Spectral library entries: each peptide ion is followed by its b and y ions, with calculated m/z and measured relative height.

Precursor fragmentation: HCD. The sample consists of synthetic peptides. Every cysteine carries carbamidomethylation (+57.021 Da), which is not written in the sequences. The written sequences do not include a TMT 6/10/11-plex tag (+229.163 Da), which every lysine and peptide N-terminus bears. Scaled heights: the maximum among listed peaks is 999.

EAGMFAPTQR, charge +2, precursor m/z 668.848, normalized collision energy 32
    1162.576 (120) = b9
    1034.518 (100) = b8
    978.483 (500) = y9
    933.470 (20) = b7
    907.445 (260) = y8
    850.424 (70) = y7
    836.417 (999) = b6
    765.380 (609) = b5
    719.383 (140) = y6
    618.312 (390) = b4
    572.315 (130) = y5
    501.278 (220) = y4
    487.271 (160) = b3
    430.250 (200) = b2
    404.225 (20) = y3
    359.213 (450) = b1
    303.178 (60) = y2
    175.119 (529) = y1

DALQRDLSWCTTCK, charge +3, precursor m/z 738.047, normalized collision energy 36
    1284.628 (333) = y8
    1171.544 (333) = y7
    1084.512 (333) = y6
    934.471 (833) = y13(2+)
    898.432 (833) = y5
    657.854 (166) = b9(2+)
    657.377 (333) = b4
    637.354 (666) = y3
    564.814 (333) = b8(2+)
    536.306 (666) = y2
    529.318 (500) = b3
    464.756 (833) = b6(2+)
    416.234 (333) = b2
    407.243 (166) = b5(2+)
    376.276 (999) = y1
    345.197 (666) = b1

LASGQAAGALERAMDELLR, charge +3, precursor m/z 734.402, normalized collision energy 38
    1198.663 (30) = b11
    1069.620 (30) = b10
    1014.043 (200) = b18(2+)
    957.501 (280) = b17(2+)
    956.536 (130) = b9
    929.976 (370) = y18(2+)
    900.959 (569) = b16(2+)
    894.457 (190) = y17(2+)
    885.499 (100) = b8
    850.941 (70) = y16(2+)
    847.434 (200) = y7
    836.438 (999) = b15(2+)
    828.478 (80) = b7
    822.430 (20) = y15(2+)
    778.924 (60) = b14(2+)
    776.397 (90) = y6
    757.441 (190) = b6
    722.882 (50) = y13(2+)
    713.404 (40) = b13(2+)
    686.403 (240) = b5
    677.886 (100) = b12(2+)
    658.853 (10) = y11(2+)
    645.357 (60) = y5
    623.335 (20) = y10(2+)
    566.793 (20) = y9(2+)
    558.345 (100) = b4
    530.330 (849) = y4
    502.271 (210) = y8(2+)
    501.323 (100) = b3
    414.291 (180) = b2
    401.287 (230) = y3
    343.254 (340) = b1
    288.203 (50) = y2
    175.119 (639) = y1

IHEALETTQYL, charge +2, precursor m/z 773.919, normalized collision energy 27
    1252.673 (160) = b9
    1124.615 (110) = b8
    1023.567 (160) = b7
    922.520 (260) = b6
    793.477 (200) = b5
    708.372 (549) = b10(2+)
    680.393 (90) = b4
    626.840 (999) = b9(2+)
    625.319 (30) = y5
    562.811 (160) = b8(2+)
    524.271 (40) = y4
    512.287 (320) = b7(2+)
    480.313 (30) = b2
    461.763 (310) = b6(2+)
    423.224 (90) = y3
    397.242 (70) = b5(2+)
    343.254 (30) = b1
    295.165 (210) = y2
    132.102 (50) = y1

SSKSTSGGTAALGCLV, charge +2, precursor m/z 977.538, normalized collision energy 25
    1563.874 (30) = b13
    1506.853 (30) = b12
    1393.769 (90) = b11
    1322.732 (70) = b10
    1251.694 (30) = b9
    1150.647 (20) = b8
    1093.625 (20) = b7
    1036.604 (30) = b6
    949.572 (40) = b5
    918.998 (999) = b15(2+)
    862.456 (999) = b14(2+)
    782.441 (280) = b13(2+)
    761.492 (40) = b3
    753.930 (949) = b12(2+)
    703.381 (20) = y7
    697.388 (529) = b11(2+)
    661.869 (170) = b10(2+)
    632.344 (50) = y6
    626.351 (50) = b9(2+)
    575.827 (10) = b8(2+)
    561.307 (80) = y5
    448.222 (20) = y4
    391.201 (60) = y3
    317.202 (20) = b1
    231.170 (40) = y2